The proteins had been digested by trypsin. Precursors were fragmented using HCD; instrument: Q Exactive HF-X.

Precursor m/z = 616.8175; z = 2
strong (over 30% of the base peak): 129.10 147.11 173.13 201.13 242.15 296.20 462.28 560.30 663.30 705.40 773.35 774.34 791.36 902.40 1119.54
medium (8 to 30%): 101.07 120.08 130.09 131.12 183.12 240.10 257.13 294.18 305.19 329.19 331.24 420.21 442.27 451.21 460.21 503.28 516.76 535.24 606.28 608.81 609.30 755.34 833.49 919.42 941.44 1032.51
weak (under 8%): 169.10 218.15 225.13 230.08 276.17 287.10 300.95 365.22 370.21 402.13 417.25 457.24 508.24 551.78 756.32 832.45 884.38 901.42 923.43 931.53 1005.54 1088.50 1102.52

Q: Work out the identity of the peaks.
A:
- y1, 147.11
- y2, 218.15
- y3, 305.19
- y4, 420.21
- y5, 535.24
- y6, 606.28
- y7, 663.30
- y8, 791.36
- y9, 919.42
- y9^2, 460.21
- y10, 1032.51
- y10^2, 516.76
- y11, 1119.54
- b2, 201.13
- b4, 442.27
- y1-H2O, 129.10
- y1-NH3, 130.09
- y8-H2O, 773.35
- y8-NH3, 774.34
- y9-H2O, 901.42
- y9-NH3, 902.40
- y9-H2O^2, 451.21
- y10-NH3^2, 508.24
- y11-NH3, 1102.52
- b2-H2O, 183.12
- b3-H2O, 296.20
- a2, 173.13
- LQ internal, 242.15
- QQ internal, 257.13
- SLQ internal, 329.19
- LQQ internal, 370.21
- SLQQ internal, 457.24
- imm Q, 101.07

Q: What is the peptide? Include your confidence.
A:
1. ISLQQGADDSAK [0.99]

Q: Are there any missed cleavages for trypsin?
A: No site was missed.